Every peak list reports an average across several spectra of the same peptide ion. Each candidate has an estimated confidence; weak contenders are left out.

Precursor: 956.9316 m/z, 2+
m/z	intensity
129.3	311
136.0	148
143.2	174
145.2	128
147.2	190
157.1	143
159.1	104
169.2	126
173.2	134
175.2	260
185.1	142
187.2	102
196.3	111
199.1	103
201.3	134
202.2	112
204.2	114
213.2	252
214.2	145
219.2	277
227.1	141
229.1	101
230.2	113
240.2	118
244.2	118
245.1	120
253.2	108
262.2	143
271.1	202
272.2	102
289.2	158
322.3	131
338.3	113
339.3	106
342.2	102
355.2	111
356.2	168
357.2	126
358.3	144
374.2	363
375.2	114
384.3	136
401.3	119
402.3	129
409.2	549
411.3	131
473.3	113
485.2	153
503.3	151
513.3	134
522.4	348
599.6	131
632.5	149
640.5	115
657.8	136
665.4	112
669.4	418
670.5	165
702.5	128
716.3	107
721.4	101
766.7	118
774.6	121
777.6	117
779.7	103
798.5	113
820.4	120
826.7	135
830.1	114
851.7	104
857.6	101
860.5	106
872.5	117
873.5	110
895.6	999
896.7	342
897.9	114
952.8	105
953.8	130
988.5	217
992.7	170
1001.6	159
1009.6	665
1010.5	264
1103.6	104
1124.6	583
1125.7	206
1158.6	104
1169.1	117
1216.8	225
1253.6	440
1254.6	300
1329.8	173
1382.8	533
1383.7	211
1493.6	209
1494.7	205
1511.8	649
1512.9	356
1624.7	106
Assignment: GSSGIEEEDNPEFLSFR
Certainty: confident
Modifications: none
Molecular formula: C82H121N21O32
Bonds covered: 14 of 16
Matched peaks:
  895.6 y7
  1009.6 y8
  1511.8 y12
  1124.6 y9
  409.2 y3
  1382.8 y11
  1253.6 y10
  669.4 y5
  374.2 a5
  1512.9 y12 isotope
  522.4 y4
  896.7 y7 isotope
  1254.6 y10 isotope
  1010.5 y8 isotope
  175.2 y1
  1383.7 y11 isotope
  1125.7 y9 isotope
  271.1 b4-H2O
  670.5 y5 isotope
  289.2 b4
  503.3 a6
  157.1 y1-H2O
  384.3 b5-H2O
  513.3 b6-H2O
  322.3 y2
  402.3 b5
  145.2 b2
  204.2 a3
  798.5 y6
  1624.7 y13

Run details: Sample organism: Zea mays. Ions fragmented via HCD. Fragment tolerance: 0.5 m/z.